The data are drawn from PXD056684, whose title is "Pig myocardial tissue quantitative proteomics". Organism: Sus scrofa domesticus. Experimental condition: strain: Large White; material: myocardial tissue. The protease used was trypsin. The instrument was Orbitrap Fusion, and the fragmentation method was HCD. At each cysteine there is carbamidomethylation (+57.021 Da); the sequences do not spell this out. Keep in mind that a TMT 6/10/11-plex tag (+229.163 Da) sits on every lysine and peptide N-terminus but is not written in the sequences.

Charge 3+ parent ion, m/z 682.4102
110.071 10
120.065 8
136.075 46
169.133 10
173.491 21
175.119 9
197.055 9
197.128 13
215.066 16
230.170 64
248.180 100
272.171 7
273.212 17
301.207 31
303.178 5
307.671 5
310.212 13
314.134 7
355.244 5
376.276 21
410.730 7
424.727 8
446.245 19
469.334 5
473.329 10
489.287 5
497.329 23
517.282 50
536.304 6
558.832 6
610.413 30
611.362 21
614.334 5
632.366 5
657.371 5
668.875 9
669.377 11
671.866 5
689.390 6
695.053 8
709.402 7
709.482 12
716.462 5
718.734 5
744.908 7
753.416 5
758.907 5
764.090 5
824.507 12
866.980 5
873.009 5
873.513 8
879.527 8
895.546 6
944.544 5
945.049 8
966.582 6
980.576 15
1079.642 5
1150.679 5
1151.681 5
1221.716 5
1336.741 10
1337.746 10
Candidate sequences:
1. APVLVN[Deamidated]AAVTYSKPR [very strong]
Modified residues: deamidation on N6; Chemical formula: C88[13C]8H159N21[15N]2O25; Observed mass: 2044.209 Da
Labelled peaks: imm(Y) at 136.075, y1 at 175.119, tag ion at 230.170, y2 at 272.171, a1 at 273.212, b1 at 301.207, PVL internal at 310.212, a3 at 469.334, b3 at 497.329, b4 at 610.413, y9²⁺ at 611.362, y10²⁺ at 668.875, y10²⁺+i at 669.377, y11-H2O²⁺ at 709.402, b5 at 709.482, y4 at 716.462, b6 at 824.507, y14²⁺ at 873.009, y14²⁺+i at 873.513, y5 at 879.527, b7 at 895.546, b8 at 966.582, y6 at 980.576, y7 at 1079.642, y8 at 1150.679, y8+i at 1151.681, y9 at 1221.716, y10 at 1336.741, y10+i at 1337.746